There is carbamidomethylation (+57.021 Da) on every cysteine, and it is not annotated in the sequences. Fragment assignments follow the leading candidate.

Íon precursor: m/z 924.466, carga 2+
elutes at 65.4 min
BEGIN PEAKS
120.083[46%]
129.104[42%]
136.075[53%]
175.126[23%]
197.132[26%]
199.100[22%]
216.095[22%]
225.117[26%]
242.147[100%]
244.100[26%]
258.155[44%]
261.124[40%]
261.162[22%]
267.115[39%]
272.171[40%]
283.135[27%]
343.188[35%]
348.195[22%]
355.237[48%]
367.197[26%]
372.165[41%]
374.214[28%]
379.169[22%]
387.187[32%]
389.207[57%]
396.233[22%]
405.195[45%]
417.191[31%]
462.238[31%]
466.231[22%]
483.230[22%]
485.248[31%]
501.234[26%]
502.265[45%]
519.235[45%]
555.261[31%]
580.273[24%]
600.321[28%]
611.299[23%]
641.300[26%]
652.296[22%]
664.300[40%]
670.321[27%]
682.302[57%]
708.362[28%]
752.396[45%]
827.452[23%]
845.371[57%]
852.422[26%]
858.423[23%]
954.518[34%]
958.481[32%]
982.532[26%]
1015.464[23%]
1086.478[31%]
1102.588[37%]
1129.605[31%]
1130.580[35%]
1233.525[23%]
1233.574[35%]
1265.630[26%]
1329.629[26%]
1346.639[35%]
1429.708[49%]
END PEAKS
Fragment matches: 120.083 [imm F], 136.075 [imm Y], 242.147 [b2], 355.237 [b3], 387.187 [y3-H2O], 405.195 [y3], 485.248 [b4-NH3], 501.234 [y4-H2O], 502.265 [b4], 519.235 [y4], 664.300 [y5-H2O], 682.302 [y5], 845.371 [y6], 1233.574 [y9], 1329.629 [y10-NH3], 1346.639 [y10]
Peptide candidates:
#1 IQLM[Oxidation]LFQLYYNEEK [99%]
PTMs: oxidation on M4; Chemical formula: C86H130N18O25S; Calculated monoisotopic mass: 1846.9175 Da; Explained intensity: 33%; Bonds covered: 8 of 13; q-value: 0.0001; Protein: Structural maintenance of chromosomes protein 1B (Smc1b, Q920F6); Location: 221-234; Species: Mus musculus; Measured neutral mass: 1846.917 Da

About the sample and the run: organism=Mus musculus. Sample conditions: material: testis; genotype: PRSS37-EGFP knock-in heterozygous; extract: anti-GFP immunoprecipitation. Protease used: trypsin. The instrument in this experiment was TripleTOF 5600.